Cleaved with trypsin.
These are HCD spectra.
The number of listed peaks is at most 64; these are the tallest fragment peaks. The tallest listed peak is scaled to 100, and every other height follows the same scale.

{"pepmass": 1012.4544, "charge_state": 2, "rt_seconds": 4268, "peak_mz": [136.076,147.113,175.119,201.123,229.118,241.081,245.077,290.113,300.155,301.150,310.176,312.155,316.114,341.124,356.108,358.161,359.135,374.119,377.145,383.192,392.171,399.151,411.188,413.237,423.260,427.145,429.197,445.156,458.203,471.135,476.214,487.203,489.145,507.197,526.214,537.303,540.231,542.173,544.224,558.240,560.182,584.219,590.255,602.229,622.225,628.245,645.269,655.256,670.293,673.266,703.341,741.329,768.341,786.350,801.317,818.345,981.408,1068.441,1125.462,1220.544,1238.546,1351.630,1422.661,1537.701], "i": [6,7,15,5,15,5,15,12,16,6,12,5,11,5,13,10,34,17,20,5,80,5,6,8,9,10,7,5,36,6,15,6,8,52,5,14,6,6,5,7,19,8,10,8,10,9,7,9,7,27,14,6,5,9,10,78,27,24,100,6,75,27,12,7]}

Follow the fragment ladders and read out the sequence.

Charge 2+ and m/z 1012.4544 put the neutral mass of the precursor at 2022.894 Da.

The y series is read from the C-terminus and starts from water plus a proton (19.018):
y1 175.119: +156.101 = R
y3 392.171: +217.052 = a gap that fits C(+57.02) + G (order open)
y4 507.197: +115.026 = D
y5 622.225: +115.028 = D
y7 818.345: +196.120 = a gap that fits P + V (order open)
y8 981.408: +163.063 = Y
y9 1068.441: +87.033 = S
y10 1125.462: +57.021 = G
y11 1238.546: +113.084 = L/I
y12 1351.630: +113.084 = L/I
y13 1422.661: +71.031 = A
y14 1537.701: +115.040 = D
What remains between the final y ion and the whole peptide (MH+)? 486.20 = residues left unassigned

b series (read from the N-terminus; start 1.007, a proton):
b2 229.118: +228.111 = a gap that fits D + L/I, or E + V, or M + P (order open)
b3 358.161: +129.043 = maybe E
b4 487.203: +129.042 = E
b5 602.229: +115.026 = D
b6 673.266: +71.037 = A
b7 786.350: +113.084 = L/I

Reading, N- to C-terminus: <228.111><129.043>EDALLGSY<196.120>DD<217.052>R (unresolved stretches are given as masses). L stands for leucine or isoleucine, which have the same mass.

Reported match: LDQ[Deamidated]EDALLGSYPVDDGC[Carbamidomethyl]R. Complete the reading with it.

228.111 = LD (calculated 228.111)
129.043 = Q[Deamidated] (calculated 129.043)
196.120 = PV (calculated 196.121)
217.052 = GC[Carbamidomethyl] (calculated 217.052)
Whole peptide: calculated 2022.884 Da, measured 2022.894.

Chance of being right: 99%
Labelled peaks: 136.076 is Y immonium, 175.119 is y1, 201.123 is a2, 229.118 is b2, 245.077 is internal-DQ[Deamidated], 300.155 is internal-DAL, 312.155 is internal-PVD, 316.114 is internal-EDA, 356.108 is internal-DQ[Deamidated]E-H2O, 358.161 is b3, 374.119 is internal-DQ[Deamidated]E, 392.171 is y3, 413.237 is internal-DALL, 429.197 is internal-EDAL, 445.156 is internal-Q[Deamidated]EDA, 487.203 is b4, 489.145 is internal-DQ[Deamidated]ED, 507.197 is y4, 526.214 is y9-NH3(2+), 584.219 is b5-H2O, 602.229 is b5, 622.225 is y5, 645.269 is a6, 655.256 is b6-H2O, 673.266 is b6, 768.341 is b7-H2O, 786.350 is b7, 801.317 is y7-NH3, 818.345 is y7, 981.408 is y8, 1068.441 is y9, 1125.462 is y10, 1220.544 is y11-H2O, 1238.546 is y11, 1351.630 is y12, 1422.661 is y13, 1537.701 is y14